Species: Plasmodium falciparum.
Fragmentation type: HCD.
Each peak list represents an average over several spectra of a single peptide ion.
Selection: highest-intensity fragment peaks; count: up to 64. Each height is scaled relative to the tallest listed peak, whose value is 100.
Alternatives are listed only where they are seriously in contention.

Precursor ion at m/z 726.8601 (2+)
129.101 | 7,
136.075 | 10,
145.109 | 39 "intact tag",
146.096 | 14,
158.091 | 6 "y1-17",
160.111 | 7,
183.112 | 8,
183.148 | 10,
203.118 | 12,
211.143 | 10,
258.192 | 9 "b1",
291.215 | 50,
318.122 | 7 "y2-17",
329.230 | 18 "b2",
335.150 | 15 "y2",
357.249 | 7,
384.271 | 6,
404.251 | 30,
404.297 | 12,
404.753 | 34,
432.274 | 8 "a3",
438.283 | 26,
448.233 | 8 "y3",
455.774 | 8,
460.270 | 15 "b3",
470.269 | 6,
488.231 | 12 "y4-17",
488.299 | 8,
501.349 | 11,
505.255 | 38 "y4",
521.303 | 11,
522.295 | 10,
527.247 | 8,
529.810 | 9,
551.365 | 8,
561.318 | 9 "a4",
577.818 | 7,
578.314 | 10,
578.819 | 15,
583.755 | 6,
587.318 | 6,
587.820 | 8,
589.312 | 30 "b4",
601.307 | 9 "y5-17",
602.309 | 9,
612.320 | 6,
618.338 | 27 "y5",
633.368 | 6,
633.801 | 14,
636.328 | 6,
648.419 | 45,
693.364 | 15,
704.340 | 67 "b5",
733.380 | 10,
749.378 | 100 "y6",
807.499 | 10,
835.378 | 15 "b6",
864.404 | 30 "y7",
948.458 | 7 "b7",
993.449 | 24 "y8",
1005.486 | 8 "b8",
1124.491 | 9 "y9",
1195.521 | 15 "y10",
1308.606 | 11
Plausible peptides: {"[iTRAQ4plex]-LAMEDMLGIC[Carbamidomethyl]R": "99%"}
Calculated mass: 1451.7057 Da | Explained intensity: 51% | Stretches of unproven order: C10-R11